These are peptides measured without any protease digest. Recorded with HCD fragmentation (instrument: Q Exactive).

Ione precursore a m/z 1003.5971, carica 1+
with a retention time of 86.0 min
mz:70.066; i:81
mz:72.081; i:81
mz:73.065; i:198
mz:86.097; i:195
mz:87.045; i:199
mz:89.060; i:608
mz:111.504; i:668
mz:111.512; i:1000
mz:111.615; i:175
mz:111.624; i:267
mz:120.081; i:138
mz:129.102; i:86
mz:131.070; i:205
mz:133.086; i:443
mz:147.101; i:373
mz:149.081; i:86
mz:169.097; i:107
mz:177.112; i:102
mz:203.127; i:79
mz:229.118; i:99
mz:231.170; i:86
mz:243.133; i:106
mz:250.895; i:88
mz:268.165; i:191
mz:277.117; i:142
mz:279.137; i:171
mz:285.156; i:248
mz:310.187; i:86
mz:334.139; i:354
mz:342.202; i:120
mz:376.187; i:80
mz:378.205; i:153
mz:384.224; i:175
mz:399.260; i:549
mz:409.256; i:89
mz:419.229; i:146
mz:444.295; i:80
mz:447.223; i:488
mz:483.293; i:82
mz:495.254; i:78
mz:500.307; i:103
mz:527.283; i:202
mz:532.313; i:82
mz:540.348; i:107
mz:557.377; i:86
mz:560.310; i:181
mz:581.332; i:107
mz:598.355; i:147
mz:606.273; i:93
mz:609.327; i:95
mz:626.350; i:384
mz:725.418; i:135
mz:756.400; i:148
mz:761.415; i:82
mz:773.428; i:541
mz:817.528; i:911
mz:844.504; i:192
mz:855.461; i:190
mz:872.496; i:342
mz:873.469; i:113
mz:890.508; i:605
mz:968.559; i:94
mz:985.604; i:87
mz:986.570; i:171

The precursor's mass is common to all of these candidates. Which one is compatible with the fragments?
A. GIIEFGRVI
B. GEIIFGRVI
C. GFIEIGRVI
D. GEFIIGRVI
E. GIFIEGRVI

Answer D: GEFIIGRVI. A count of matched b and y ions gives 5 for A, 6 for B, 7 for C, 9 for D and 5 for E.

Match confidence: 99%
Labelled peaks:
| m/z | ion |
|---|---|
| 817.528 | y7 |
| 773.428 | b7 |
| 447.223 | b4 |
| 334.139 | b3 |
| 872.496 | b8 |
| 86.097 | imm. L/I |
| 844.504 | a8 |
| 560.310 | b5 |
| 986.570 | p-NH3 |
| 756.400 | b7-NH3 |
| 419.229 | a4 |
| 120.081 | imm. F |
| 540.348 | y5-NH3 |
| 231.170 | y2 |
| 557.377 | y5 |
| 532.313 | a5 |
| 72.081 | imm. V |
| 444.295 | y4 |
Probably mixed in: LEVGQVVM(ox)L/1 at m/z 1003.55, with b2 243.133, y2 279.137, b3 342.202, y3 378.205, b5 527.283, b6 626.350, b7 725.418